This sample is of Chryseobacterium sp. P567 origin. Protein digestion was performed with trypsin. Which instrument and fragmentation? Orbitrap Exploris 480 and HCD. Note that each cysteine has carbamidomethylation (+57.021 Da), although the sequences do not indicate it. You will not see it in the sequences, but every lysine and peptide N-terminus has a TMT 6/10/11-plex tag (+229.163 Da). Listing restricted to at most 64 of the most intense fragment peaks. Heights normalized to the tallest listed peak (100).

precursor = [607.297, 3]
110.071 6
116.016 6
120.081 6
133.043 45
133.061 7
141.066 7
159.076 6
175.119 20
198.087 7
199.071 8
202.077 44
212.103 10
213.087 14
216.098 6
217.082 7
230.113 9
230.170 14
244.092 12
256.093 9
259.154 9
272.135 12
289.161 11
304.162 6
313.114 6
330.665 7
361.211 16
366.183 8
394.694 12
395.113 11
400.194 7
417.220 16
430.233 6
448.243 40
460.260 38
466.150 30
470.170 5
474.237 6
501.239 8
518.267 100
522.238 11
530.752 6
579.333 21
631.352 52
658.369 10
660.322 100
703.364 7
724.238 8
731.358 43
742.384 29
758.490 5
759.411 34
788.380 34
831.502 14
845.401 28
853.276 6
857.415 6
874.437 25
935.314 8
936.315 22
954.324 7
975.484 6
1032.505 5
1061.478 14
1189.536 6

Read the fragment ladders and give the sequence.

With a charge of 3+, the precursor at m/z 607.297 amounts to 1818.869 Da as a neutral molecule.

y ions: C-terminus first, starting mass water plus a proton (19.018):
y1 175.119: +156.101 = R
y2 289.161: +114.042 = N
y3 417.220: +128.059 = Q
y4 518.267: +101.047 = T
y5 631.352: +113.085 = L/I
y6 759.411: +128.059 = Q
y7 874.437: +115.026 = D
y8 975.484: +101.047 = T
y9 1032.505: +57.021 = G
MH+ exceeds the last y ion by 787.37, corresponding to a gap, not read here

b series, reading in from the N-terminus, initial value a proton (1.007):
b1 361.211: +360.204 = M with the terminal +229.16
b2 448.243: +87.032 = S
b4 660.322: +212.079 = possibly D + P
b5 731.358: +71.036 = A
b6 788.380: +57.022 = G
b7 845.401: +57.021 = G
b9 1061.478: +216.077 = possibly D + T, or E + S
b10 1189.536: +128.058 = Q

That gives MS[212.079]AGGTDQLTQNR; these steps do not settle the rest. L is written for L/I.

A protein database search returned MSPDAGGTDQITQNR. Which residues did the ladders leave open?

212.079 = PD (calculated 212.080)
Its calculated mass is 1818.873 Da, and the precursor gives 1818.869.

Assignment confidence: firm
What each peak is: y1 at 175.119, y2 at 289.161, y3 at 417.220, y4 at 518.267, y5 at 631.352, y6 at 759.411, y7 at 874.437, y8 at 975.484, y9 at 1032.505, b1 at 361.211, b2 at 448.243, b4 at 660.322, b5 at 731.358, b6 at 788.380, b7 at 845.401, b9 at 1061.478, b10 at 1189.536, y2-NH3 at 272.135, y3-NH3 at 400.194, y4-NH3 at 501.239, y6-NH3 at 742.384, y7-NH3 at 857.415, b2-H2O at 430.233, a5 at 703.364, GT-H2O internal at 141.066, GT internal at 159.076, GGT-H2O internal at 198.087, TD-H2O internal at 199.071, TQ-H2O internal at 212.103, PD internal at 213.087, GGT internal at 216.098, TD internal at 217.082, TQ internal at 230.113, DQ internal at 244.092, cleaved tag at 230.170